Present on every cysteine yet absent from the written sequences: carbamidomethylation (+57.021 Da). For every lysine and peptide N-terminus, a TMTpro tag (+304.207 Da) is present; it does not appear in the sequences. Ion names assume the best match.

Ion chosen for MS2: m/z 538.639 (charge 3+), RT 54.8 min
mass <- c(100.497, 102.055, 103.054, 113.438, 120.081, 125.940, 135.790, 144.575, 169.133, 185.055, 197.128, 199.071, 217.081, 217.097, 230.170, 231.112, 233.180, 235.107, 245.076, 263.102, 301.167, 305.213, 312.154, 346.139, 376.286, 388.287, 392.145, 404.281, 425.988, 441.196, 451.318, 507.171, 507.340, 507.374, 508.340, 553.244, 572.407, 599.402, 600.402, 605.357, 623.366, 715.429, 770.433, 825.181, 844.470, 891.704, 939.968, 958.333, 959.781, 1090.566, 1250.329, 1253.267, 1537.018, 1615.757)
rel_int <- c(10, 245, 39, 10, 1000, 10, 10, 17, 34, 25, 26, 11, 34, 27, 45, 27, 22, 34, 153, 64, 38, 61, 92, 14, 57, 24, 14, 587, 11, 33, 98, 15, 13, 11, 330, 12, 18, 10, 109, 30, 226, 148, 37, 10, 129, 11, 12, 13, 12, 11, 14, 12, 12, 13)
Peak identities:
m/z 102.055: immonium E
m/z 120.081: immonium F
m/z 169.133: internal PV-CO
m/z 197.128: internal PV
m/z 217.081: internal DE-CO
m/z 235.107: internal FD-CO
m/z 245.076: internal DE
m/z 263.102: internal FD
m/z 305.213: intact tag
m/z 312.154: internal PVD
m/z 376.286: a1
m/z 392.145: internal DEF
m/z 404.281: b1
m/z 441.196: internal PVDE
m/z 451.318: y1
m/z 507.171: internal DEFD
m/z 508.340: y2
m/z 572.407: a3
m/z 600.402: b3
m/z 605.357: y3-H2O
m/z 623.366: y3
m/z 715.429: b4
m/z 770.433: y4
m/z 844.470: b5
Best hit: VPVDEFDGK
Conf.: 99%
Close rivals: none found
PTMs: only the fixed ones
Elemental formula: C61[13C]14H118N12[15N]4O22
Calculated monoisotopic mass: 1612.8958 Da
Matched intensity: 88%
Bond coverage: 7 of 8
Species: Homo sapiens

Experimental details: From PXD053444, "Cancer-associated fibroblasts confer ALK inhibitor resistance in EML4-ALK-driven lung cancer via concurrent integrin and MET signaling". Species of origin: Homo sapiens. Conditions of this sample: run type: fraction series; extract: whole proteome (no phospho-enrichment); tmt channels: vehicle (DMSO) or ALK inhibitor (AL1), monoculture or coculture with fibroblasts, 4 replicates each; fraction: 11. Digestion protease: trypsin. MS instrument: Q Exactive | fragmentation: HCD.